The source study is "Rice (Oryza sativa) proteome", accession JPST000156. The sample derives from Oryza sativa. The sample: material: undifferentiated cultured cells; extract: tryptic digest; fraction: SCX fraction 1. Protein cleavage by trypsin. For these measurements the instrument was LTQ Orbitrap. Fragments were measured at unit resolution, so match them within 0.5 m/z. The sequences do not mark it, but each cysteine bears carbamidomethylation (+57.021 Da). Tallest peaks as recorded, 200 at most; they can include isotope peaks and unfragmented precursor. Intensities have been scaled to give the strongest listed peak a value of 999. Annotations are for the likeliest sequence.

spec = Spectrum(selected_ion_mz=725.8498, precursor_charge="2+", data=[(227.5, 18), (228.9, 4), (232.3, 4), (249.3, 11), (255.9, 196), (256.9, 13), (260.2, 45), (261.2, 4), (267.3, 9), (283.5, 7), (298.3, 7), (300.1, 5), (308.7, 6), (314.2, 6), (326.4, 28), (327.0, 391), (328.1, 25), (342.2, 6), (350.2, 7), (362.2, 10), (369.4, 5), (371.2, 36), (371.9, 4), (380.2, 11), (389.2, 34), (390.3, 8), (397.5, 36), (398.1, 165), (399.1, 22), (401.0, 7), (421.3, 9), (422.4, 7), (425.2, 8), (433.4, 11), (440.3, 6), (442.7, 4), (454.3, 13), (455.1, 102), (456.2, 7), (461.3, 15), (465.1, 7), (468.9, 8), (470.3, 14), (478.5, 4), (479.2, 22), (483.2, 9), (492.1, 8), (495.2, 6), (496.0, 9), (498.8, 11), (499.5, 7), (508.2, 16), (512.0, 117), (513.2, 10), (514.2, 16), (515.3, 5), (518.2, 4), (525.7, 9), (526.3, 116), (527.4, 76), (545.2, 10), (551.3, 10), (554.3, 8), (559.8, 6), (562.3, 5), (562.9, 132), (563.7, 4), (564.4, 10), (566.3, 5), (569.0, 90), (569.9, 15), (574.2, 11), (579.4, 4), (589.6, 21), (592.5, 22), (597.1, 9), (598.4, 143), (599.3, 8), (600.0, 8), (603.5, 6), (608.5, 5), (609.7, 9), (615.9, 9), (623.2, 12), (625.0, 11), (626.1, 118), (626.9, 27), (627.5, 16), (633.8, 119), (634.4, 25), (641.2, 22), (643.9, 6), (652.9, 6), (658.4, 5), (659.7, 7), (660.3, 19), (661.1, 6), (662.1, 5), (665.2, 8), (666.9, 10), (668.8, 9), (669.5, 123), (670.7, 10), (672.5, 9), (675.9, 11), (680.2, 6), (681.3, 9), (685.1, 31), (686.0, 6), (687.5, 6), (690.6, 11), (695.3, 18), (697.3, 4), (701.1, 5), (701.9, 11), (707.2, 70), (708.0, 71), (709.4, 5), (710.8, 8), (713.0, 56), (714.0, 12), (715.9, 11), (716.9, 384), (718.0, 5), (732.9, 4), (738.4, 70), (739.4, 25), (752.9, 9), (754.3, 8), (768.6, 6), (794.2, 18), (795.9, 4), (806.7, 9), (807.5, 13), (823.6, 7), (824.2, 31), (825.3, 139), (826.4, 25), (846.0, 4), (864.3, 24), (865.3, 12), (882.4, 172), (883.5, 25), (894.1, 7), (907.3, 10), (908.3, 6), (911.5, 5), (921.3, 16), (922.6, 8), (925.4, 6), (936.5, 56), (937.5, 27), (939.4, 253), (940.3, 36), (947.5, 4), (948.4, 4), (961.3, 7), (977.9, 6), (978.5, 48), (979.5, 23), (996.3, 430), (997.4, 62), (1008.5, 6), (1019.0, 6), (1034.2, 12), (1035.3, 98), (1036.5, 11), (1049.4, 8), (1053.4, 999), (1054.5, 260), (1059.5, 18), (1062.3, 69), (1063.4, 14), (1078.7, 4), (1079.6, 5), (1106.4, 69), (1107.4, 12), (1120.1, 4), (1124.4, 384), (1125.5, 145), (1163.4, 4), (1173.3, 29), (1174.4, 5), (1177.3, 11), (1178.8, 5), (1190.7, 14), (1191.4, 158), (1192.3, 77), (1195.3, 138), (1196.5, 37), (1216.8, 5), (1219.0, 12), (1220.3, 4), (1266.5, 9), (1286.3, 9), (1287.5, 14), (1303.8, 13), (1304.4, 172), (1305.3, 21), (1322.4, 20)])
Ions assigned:
mz,ion
389.2,y(3)
526.3,y(4)
641.2,y(5)
825.3,y(7)
882.4,y(8)
939.4,y(9)
996.3,y(10)
1053.4,y(11)
1124.4,y(12)
562.9,y(12)++
1195.3,y(13)
598.4,y(13)++
633.8,y(14)++
669.5,y(15)++
255.9,b(3)
327.0,b(4)
398.1,b(5)
455.1,b(6)
512.0,b(7)
626.1,b(9)
713.0,b(10)
1062.3,b(13)
1191.4,b(14)
1304.4,b(15)
864.3,y(8)-H2O
1035.3,y(11)-H2O
1106.4,y(12)-H2O
716.9,parent-H2O++
390.3,y(3) M+1
399.1,b(5) M+1
456.2,b(6) M+1
513.2,b(7) M+1
714.0,b(10) M+1
826.4,y(7) M+1
865.3,y(8)-H2O M+1
883.5,y(8) M+1
940.3,y(9) M+1
997.4,y(10) M+1
1036.5,y(11)-H2O M+1
1054.5,y(11) M+1
1063.4,b(13) M+1
1107.4,y(12)-H2O M+1
1125.5,y(12) M+1
1192.3,b(14) M+1
1196.5,y(13) M+1
1305.3,b(15) M+1
Candidate: (ac)-AAAAAGGGGSPDHELK
Reliability: firm, 99%
PTMs: acetylation on the N-terminus
Monoisotopic mass: 1449.6848 Da
Precursor mass error: +0.2 ppm
Explained intensity: 75%
Cleavages seen: 15 of 15
Residues the ladder does not order: none